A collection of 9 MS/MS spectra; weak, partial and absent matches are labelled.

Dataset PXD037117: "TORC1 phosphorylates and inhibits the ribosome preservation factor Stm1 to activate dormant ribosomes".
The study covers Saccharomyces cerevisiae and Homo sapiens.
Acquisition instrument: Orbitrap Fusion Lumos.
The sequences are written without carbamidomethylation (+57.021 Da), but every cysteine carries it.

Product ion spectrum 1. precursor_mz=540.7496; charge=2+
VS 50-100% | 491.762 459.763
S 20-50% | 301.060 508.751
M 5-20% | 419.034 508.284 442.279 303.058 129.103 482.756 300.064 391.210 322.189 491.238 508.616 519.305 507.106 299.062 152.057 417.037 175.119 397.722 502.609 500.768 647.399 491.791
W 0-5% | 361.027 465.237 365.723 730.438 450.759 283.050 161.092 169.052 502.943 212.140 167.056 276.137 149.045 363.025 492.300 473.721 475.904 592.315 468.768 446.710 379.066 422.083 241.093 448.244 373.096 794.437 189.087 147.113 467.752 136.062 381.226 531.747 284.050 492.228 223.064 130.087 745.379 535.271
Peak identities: y1 = 175.119, y2 = 322.189, y5 = 745.379, y6^2 = 446.710, b2 = 189.087, b5 = 592.315, y3-H3PO4 = 391.210, y4-H3PO4 = 519.305, y5-H3PO4 = 647.399, y6-H3PO4 = 794.437, y6-H3PO4^2 = 397.722, y7-H3PO4^2 = 448.244, a2 = 161.092, p-H3PO4^2 = 491.762, p-CH4SO^2 = 508.751, p-H2O^2 = 531.747
Candidate sequences: {"STM(ox)KKS(ph)FR": "99%"}

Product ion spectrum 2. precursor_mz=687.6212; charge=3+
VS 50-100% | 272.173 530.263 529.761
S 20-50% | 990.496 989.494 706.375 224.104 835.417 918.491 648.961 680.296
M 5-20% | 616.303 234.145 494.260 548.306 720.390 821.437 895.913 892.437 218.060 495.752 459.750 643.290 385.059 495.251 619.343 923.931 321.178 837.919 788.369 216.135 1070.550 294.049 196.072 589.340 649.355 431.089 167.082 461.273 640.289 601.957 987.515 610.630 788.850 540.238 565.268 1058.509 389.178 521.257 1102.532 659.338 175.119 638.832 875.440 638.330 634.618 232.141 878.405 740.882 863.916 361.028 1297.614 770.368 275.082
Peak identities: y2 = 234.145, y3 = 321.178, y5 = 548.306, y6 = 649.355, y7 = 720.390, y8 = 821.437, y9 = 918.491, y9^2 = 459.750, b2 = 275.082, b4 = 540.238, y2-H2O = 216.135, y10-H3PO4 = 987.515, y10-H3PO4^2 = 494.260, b6-H3PO4 = 680.296, b7-H3PO4^2 = 389.178, b8-H3PO4 = 878.405
Candidate sequences: {"NCHKS(ph)APTS(ph)PTATNISSK": "95%"}

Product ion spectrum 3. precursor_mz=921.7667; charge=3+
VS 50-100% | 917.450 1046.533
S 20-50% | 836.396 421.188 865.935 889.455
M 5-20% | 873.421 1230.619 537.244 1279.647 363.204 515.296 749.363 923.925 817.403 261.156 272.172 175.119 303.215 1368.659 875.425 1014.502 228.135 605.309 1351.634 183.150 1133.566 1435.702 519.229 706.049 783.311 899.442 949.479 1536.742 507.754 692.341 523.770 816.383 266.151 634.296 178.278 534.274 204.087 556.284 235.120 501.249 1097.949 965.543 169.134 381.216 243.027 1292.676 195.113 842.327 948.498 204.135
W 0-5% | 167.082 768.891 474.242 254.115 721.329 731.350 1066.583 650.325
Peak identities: y2 = 204.135, y3 = 261.156, y4 = 421.188, y5 = 534.274, y6 = 605.309, y7 = 692.341, y8 = 749.363, y9 = 836.396, y10 = 949.479, y11 = 1046.533, y11^2 = 523.770, y12 = 1133.566, y13 = 1230.619, y19^2 = 923.925, b6 = 537.244, b7 = 634.296, b8 = 721.329, b10 = 917.450, b11 = 1014.502, b11^2 = 507.754, b12^2 = 556.284, b14 = 1279.647, y8-H2O = 731.350, y14-H3PO4^2 = 650.325, b6-H2O = 519.229, b10-H2O = 899.442, b16-H3PO4 = 1435.702, a10 = 889.455, internal-PP = 195.113, internal-HP = 235.120, internal-PPA = 266.151, internal-PPPA = 363.204, internal-PSPV = 381.216
Candidate sequences: {"GGPTSHPSPVPPPASS(ph)PSPLSGSALCGGK": "90%", "GGPTSHPSPVPPPAS(ph)SPSPLSGSALCGGK": "5%"}

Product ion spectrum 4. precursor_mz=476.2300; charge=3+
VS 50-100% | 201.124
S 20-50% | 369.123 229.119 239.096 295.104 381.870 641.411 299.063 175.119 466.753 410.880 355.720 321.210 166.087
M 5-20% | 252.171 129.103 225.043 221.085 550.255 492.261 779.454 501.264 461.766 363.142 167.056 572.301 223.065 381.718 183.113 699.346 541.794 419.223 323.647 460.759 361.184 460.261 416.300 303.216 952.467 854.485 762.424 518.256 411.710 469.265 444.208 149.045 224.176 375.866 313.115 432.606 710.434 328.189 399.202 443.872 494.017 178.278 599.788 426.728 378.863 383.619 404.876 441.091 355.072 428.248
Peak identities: y1 = 175.119, y2 = 303.216, y3 = 416.300, y5 = 641.411, y5^2 = 321.210, y8 = 952.467, y9^2 = 550.255, y10^2 = 599.788, b2 = 229.119, b3 = 328.189, y6-H3PO4 = 710.434, y6-H3PO4^2 = 355.720, y8-H3PO4 = 854.485, y9-H3PO4^2 = 501.264, y9-CH4SO^2 = 518.256, a2 = 201.124
Candidate sequences: {"DLVM(ox)GSS(ph)PQLKR": "98%"}

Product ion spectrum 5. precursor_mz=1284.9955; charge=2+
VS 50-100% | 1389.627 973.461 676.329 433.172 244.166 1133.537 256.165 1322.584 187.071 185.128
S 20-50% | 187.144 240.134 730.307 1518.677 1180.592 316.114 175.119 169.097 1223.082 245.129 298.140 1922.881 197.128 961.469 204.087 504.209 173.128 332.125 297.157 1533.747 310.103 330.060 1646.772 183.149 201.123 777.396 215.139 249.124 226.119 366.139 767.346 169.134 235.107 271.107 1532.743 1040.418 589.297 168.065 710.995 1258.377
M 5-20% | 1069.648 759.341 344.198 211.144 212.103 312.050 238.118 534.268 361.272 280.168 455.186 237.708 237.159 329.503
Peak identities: no ion series assigned
Candidate sequences: no reliable match

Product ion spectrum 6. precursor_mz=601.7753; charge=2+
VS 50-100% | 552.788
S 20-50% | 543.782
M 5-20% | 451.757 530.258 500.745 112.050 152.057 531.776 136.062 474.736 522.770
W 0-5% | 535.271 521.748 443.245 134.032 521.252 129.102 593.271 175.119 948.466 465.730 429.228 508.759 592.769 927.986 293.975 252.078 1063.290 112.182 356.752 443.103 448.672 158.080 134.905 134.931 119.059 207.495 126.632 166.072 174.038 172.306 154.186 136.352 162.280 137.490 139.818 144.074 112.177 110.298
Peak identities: no ion series assigned
Candidate sequences: not identified

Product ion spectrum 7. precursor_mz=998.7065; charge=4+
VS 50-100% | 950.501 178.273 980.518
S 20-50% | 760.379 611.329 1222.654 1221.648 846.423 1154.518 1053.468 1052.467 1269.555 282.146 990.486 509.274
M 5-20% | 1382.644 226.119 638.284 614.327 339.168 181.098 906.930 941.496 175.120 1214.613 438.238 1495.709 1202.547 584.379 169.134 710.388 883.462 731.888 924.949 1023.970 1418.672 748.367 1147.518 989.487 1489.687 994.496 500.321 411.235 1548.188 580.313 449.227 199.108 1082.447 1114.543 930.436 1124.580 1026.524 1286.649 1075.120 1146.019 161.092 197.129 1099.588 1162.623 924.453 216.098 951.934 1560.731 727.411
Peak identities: no ion series assigned
Candidate sequences: no peptide assigned

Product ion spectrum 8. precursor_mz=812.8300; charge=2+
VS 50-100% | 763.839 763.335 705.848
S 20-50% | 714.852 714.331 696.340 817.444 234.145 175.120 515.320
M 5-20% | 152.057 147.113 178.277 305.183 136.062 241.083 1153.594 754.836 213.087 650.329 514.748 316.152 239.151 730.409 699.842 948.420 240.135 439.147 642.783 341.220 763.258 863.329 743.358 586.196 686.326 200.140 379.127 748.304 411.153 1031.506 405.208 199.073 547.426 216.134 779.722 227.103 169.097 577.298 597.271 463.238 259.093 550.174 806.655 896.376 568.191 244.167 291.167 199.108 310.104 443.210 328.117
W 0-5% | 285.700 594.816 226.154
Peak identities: y1 = 147.113, y2 = 234.145, y3 = 305.183, y5 = 515.320, y7 = 730.409, y8 = 817.444, y2-H2O = 216.134, y12-H3PO4^2 = 594.816, b2-H3PO4 = 241.083, b3-H3PO4 = 328.117, p-H3PO4^2 = 763.839
Candidate sequences: {"(ac)-S(ph)ESS(ph)SKSSQPLASK": "30%", "(ac)-S(ph)ESSS(ph)KSSQPLASK": "25%", "(ac)-SES(ph)S(ph)SKSSQPLASK": "15%", "(ac)-SES(ph)SS(ph)KSSQPLASK": "10%"}

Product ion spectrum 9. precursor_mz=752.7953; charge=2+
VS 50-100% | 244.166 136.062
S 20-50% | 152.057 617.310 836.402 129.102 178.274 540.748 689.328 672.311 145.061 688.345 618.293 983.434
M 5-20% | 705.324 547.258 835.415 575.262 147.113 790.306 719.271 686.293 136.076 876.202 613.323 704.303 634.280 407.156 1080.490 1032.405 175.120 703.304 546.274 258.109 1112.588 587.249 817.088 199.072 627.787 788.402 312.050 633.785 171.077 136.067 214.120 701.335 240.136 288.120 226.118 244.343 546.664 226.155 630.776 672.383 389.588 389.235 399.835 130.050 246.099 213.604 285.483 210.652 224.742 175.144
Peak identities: y1 = 147.113, y2 = 244.166, y5 = 546.274, y6 = 617.310, y7 = 688.345, y8 = 835.415, b1 = 130.050, y1-H2O = 129.102, y2-H2O = 226.155, b6-H3PO4 = 719.271, b7-H3PO4 = 790.306, b10-H3PO4 = 1032.405
Candidate sequences: {"(ac)-SES(ph)PM(ox)FAANGMPK": "90%", "(ac)-S(ph)ESPM(ox)FAANGMPK": "5%"}